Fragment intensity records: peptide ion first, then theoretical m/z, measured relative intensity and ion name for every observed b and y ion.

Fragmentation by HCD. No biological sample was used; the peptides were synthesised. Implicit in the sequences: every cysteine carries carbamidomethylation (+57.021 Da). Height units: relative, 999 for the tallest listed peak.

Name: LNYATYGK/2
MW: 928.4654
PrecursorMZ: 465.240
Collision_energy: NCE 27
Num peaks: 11
147.113 40 y1
204.134 170 y2
228.134 589 b2
351.676 30 y6 2+
367.198 200 y3
391.198 70 b3
408.698 10 y7 2+
468.245 450 y4
539.282 430 y5
702.346 999 y6
816.389 490 y7

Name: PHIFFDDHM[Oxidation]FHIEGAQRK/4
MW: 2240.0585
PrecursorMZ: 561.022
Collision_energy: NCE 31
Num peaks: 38
147.113 50 y1
235.119 999 b2
280.169 40 y5 2+
303.214 20 y2
344.690 70 y6 2+
348.203 130 b3
401.233 160 y7 2+
457.231 100 y11 3+
469.762 50 y8 2+
480.877 40 b11 3+
495.271 60 b4
495.574 230 y12 3+
502.310 20 y4
505.230 70 b8 2+
518.571 10 b12 3+
533.916 20 y13 3+
543.296 100 y9 2+
559.331 529 y5
578.748 50 b9 2+
582.939 110 y14 3+
616.814 110 y10 2+
631.962 170 y15 3+
642.340 50 b5
652.282 30 b10 2+
669.656 130 y16 3+
685.343 100 y11 2+
688.374 589 y6
715.343 140 y17 3+
720.811 160 b11 2+
742.857 50 y12 2+
757.367 120 b6
800.370 90 y13 2+
872.394 80 b7
873.904 130 y14 2+
938.517 40 y8
947.439 110 y15 2+
1009.453 10 b8
1085.585 20 y9

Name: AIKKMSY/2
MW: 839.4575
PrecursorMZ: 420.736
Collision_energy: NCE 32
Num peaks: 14
182.081 390 y1
185.128 110 b2
269.113 180 y2
313.223 20 b3
328.675 60 y5 2+
330.199 10 b6 2+
385.217 210 y6 2+
400.154 50 y3
441.318 50 b4
528.249 350 y4
572.359 80 b5
656.344 999 y5
659.391 50 b6
769.428 60 y6

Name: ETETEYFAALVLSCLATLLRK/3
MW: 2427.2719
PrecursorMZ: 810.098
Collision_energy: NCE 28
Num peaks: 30
147.113 10 y1
231.098 330 b2
303.214 60 y2
360.140 90 b3
416.298 50 y3
461.188 50 b4
529.382 50 y4
531.310 40 y9 2+
587.852 80 y10 2+
590.230 40 b5
630.430 100 y5
637.387 110 y11 2+
693.929 130 y12 2+
701.467 100 y6
729.447 260 y13 2+
753.294 20 b6
764.966 509 y14 2+
814.551 50 y7
838.500 819 y15 2+
920.032 999 y16 2+
974.582 90 y8
984.553 380 y17 2+
1035.077 360 y18 2+
1061.614 210 y9
1099.598 210 y19 2+
1150.122 20 y20 2+
1174.698 210 y10
1273.766 120 y11
1386.850 30 y12
1457.887 20 y13

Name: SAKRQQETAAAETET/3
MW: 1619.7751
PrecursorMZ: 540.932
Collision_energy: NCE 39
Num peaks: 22
120.066 999 y1
159.076 185 b2
249.108 41 y2
286.169 21 b5 2+
287.171 21 b3
350.198 31 b6 2+
414.720 82 b7 2+
443.272 62 b4
465.244 155 b8 2+
500.762 422 b9 2+
536.281 474 b10 2+
571.331 51 b5
571.799 196 b11 2+
636.321 62 b12 2+
686.844 10 b13 2+
699.390 93 b6
828.432 134 b7
929.480 51 b8
1000.517 82 b9
1071.554 113 b10
1142.591 72 b11
1271.634 31 b12

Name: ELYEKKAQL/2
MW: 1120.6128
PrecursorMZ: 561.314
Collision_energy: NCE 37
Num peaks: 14
132.102 185 y1
243.134 999 b2
260.160 148 y2
331.198 74 y3
406.197 74 b3
431.737 185 b7 2+
440.250 629 y7 2+
459.293 740 y4
495.766 259 b8 2+
496.792 111 y8 2+
587.388 851 y5
716.430 555 y6
862.467 259 b7
879.493 555 y7

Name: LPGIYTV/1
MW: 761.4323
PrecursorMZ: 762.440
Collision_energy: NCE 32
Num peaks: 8
211.144 110 b2
219.134 60 y2
268.166 999 b3
381.250 300 b4
382.197 60 y3
544.313 150 b5
645.361 50 b6
649.356 290 y6

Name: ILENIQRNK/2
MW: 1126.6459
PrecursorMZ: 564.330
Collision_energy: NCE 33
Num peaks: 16
147.113 50 y1
227.175 350 b2
261.156 40 y2
356.218 50 b3
386.725 110 y6 2+
417.257 90 y3
451.246 270 y7 2+
470.261 70 b4
507.788 500 y8 2+
545.315 280 y4
583.345 20 b5
658.399 160 y5
772.442 460 y6
901.485 999 y7
981.548 30 b8
1014.569 250 y8

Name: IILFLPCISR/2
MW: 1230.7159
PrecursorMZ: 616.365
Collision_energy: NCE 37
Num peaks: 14
175.119 110 y1
227.175 739 b2
262.151 50 y2
316.663 100 y5 2+
340.259 170 b3
373.205 20 y6 2+
375.235 50 y3
487.328 40 b4
535.266 50 y4
632.318 999 y5
745.403 360 y6
892.471 549 y7
1005.555 709 y8
1118.639 50 y9

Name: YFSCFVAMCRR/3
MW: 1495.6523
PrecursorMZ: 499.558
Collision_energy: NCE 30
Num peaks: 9
175.119 50 y1
311.139 50 b2
347.168 10 y5 2+
396.702 20 y6 2+
470.236 70 y7 2+
550.252 100 y8 2+
593.768 999 y9 2+
622.291 10 y4
667.302 420 y10 2+

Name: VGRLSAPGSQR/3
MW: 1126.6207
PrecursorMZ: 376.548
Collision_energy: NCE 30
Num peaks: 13
175.119 120 y1
272.646 779 y5 2+
303.178 40 y2
313.198 80 b3
390.210 180 y3
426.282 20 b4
447.231 999 y4
486.273 30 y9 2+
513.314 220 b5
514.783 310 y10 2+
544.284 669 y5
584.352 509 b6
615.321 30 y6

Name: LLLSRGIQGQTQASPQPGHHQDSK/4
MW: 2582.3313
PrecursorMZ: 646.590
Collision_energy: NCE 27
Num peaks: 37
147.113 37 y1
227.175 462 b2
234.145 212 y2
320.711 12 b6 2+
340.259 25 b3
349.172 25 y3
441.282 25 b8 2+
453.215 100 y8 2+
477.230 37 y4
506.575 25 y14 3+
533.822 37 b10 2+
565.771 375 y10 2+
583.393 25 b5
584.346 75 b11 2+
609.286 275 y11 2+
614.289 112 y5
640.414 25 b6
644.805 337 y12 2+
648.375 25 b12 2+
683.894 25 b13 2+
708.834 112 y13 2+
719.690 12 y20 3+
748.700 175 y21 3+
751.348 25 y6
753.498 162 b7
759.358 325 y14 2+
786.395 999 y22 3+
824.090 137 y23 3+
851.898 125 y16 2+
881.557 150 b8
905.422 325 y8
938.578 75 b9
1066.637 100 b10
1130.534 137 y10
1167.684 37 b11
1217.566 50 y11
1288.603 37 y12